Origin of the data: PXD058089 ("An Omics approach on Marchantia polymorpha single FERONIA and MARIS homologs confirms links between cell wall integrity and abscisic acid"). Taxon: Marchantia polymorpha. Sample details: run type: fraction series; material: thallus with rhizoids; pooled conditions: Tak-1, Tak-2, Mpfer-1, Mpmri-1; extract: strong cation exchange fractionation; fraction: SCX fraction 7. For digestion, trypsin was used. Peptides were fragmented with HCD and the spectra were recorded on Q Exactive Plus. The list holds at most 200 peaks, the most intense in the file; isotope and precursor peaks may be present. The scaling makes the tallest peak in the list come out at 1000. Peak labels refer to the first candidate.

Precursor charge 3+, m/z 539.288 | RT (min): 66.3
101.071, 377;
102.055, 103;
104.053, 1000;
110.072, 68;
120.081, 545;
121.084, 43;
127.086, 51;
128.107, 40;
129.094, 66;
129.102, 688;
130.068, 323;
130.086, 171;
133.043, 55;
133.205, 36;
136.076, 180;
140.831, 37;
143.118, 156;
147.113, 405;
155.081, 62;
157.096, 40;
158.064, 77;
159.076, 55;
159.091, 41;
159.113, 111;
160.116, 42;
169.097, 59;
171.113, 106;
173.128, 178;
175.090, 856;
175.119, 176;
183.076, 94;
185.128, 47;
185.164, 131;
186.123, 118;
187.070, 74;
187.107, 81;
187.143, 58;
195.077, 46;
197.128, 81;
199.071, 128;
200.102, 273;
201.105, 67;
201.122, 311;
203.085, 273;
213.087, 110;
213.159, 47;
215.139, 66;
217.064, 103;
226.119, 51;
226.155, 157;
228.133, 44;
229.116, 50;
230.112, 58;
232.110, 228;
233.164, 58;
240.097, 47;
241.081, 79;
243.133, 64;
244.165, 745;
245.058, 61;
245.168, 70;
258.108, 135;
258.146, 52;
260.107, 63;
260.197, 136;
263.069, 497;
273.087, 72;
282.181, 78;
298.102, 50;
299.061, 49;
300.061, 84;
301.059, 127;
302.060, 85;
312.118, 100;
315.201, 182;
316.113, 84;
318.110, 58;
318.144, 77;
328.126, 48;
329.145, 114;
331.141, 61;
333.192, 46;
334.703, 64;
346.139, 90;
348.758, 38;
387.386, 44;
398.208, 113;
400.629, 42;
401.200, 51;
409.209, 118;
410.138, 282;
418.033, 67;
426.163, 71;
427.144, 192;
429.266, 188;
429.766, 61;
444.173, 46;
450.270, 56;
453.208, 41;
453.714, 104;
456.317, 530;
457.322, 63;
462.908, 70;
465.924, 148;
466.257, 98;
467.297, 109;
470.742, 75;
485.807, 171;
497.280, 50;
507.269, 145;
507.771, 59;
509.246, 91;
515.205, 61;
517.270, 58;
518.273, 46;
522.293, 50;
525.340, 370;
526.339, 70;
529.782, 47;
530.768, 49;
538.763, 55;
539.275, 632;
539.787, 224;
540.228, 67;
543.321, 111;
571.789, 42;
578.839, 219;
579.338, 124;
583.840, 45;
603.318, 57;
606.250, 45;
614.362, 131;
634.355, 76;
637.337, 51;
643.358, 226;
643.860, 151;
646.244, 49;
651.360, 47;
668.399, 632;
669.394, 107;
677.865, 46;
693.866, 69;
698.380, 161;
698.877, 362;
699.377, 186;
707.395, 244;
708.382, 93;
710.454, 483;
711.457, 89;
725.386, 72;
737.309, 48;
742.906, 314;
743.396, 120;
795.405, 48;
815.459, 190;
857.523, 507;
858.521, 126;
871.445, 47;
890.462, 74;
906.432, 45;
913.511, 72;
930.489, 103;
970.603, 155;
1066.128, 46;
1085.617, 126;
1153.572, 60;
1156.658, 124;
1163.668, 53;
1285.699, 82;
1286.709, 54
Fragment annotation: imm Q (101.071), imm E (102.055), imm M (104.053), imm F (120.081), imm F iso1 (121.084), y(1)-H2O (129.102), y(1)-NH3 (130.086), y(1) (147.113), internal-AD-CO (159.076), internal-AP (169.097), a(2) (175.090), internal-IA (185.128), internal-GK (186.123), internal-AD (187.070), internal-AQ (200.102), internal-AQ iso1 (201.105), internal-DI-CO (201.122), b(2) (203.085), y(2)-H2O (226.155), internal-DI (229.116), internal-QE-CO (230.112), internal-QE-H2O (240.097), y(2) (244.165), y(2) iso1 (245.168), internal-QE (258.108), internal-PIA (282.181), internal-EAD-H2O (298.102), y(3) (315.201), internal-EAD (316.113), internal-AQE (329.145), b(3) (331.141), internal-FGK (333.192), y(8)²⁺ (429.266), y(8)²⁺ iso1 (429.766), internal-QEAD (444.173), y(9)²⁺ (485.807), y(5) (525.340), y(5) iso1 (526.339), y(10)²⁺ (543.321), y(11)²⁺ (578.839), y(11)²⁺ iso1 (579.338), y(12)-H2O²⁺ (634.355), y(12)²⁺ (643.358), y(12)²⁺ iso1 (643.860), b(6) (646.244), y(13)-H2O²⁺ (698.380), y(13)-NH3²⁺ (698.877), y(13)-NH3²⁺ iso1 (699.377), y(13)²⁺ (707.395), y(7) (710.454), y(7) iso1 (711.457), y(14)²⁺ (742.906), y(8) (857.523), y(8) iso1 (858.521), y(9) (970.603), y(11) (1156.658), y(12) (1285.699), y(12) iso1 (1286.709)
Peptide candidates:
* MAQEADIFGKPIAPK, 99%
PTMs: none; Elemental formula: C73H118N18O21S; Calculated mass: 1614.8440 Da; Intensity explained: 52%; Bond coverage: 12 of 14; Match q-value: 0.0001; Neutral mass: 1614.842 Da; Order not fixed by the main ion series: G9-K10, P11-I12